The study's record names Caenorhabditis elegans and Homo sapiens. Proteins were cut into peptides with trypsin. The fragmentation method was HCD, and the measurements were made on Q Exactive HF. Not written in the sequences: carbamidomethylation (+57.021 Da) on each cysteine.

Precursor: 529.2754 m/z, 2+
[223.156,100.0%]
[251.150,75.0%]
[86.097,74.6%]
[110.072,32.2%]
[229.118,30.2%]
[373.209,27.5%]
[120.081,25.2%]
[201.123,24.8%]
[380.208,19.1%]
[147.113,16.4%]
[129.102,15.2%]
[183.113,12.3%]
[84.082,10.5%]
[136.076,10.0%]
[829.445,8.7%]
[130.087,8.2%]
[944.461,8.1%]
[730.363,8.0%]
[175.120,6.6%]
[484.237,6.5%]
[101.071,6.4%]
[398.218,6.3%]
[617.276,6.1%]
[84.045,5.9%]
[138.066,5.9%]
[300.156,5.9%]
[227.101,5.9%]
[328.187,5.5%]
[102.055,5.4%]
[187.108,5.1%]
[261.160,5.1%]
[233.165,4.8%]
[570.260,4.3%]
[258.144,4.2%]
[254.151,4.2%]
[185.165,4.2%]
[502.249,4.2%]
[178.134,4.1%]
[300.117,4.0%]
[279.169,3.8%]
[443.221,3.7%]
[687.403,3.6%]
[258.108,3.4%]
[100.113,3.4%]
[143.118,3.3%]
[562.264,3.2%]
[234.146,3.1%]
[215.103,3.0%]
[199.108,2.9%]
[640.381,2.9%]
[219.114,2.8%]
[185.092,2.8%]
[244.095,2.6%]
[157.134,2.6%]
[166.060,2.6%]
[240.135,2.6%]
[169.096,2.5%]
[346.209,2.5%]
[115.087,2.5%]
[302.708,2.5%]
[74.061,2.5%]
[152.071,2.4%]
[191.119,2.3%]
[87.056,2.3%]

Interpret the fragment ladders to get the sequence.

The 2+ precursor ion, m/z 529.2754, has neutral mass 1056.536 Da.

Take water plus a proton (19.018) as the start and read the y series from the C-terminus:
y1 147.113: +128.095 = K
y3 373.209: +226.096 = a mass that would fit E + P
y4 502.249: +129.040 = E
y5 617.276: +115.027 = D
y6 730.363: +113.087 = L/I
y8 944.461: +214.098 = a mass that would fit D + V
From the end of the y ladder to the whole peptide (MH+): 113.08 = L/I

b ions, from the N-terminus, starting at a proton (1.007):
b2 229.118: +228.111 = a mass that would fit D + L/I, or E + V, or M + P
b3 328.187: +99.069 = V

From b 229.118, y 944.461 and the neutral mass: 115.03 = D

Combined: LDVLDE[gap 226.096]K. These steps give only the mass of each gap. Mass does not tell L from I, so L stands for either.

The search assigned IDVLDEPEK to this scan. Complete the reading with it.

226.096 = PE (calculated 226.095)
The peptide's calculated mass is 1056.534 Da.

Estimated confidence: 0.99
Peaks accounted for: 86.097 immonium L/I, 229.118 b2, 373.209 y3, 201.123 a2, 147.113 y1, 129.102 y1-H2O, 84.082 immonium K-NH3, 130.087 y1-NH3, 944.461 y8, 730.363 y6, 484.237 y4-H2O, 617.276 y5, 84.045 immonium E-H2O, 328.187 b3, 102.055 immonium E, 258.144 y2-H2O, 502.249 y4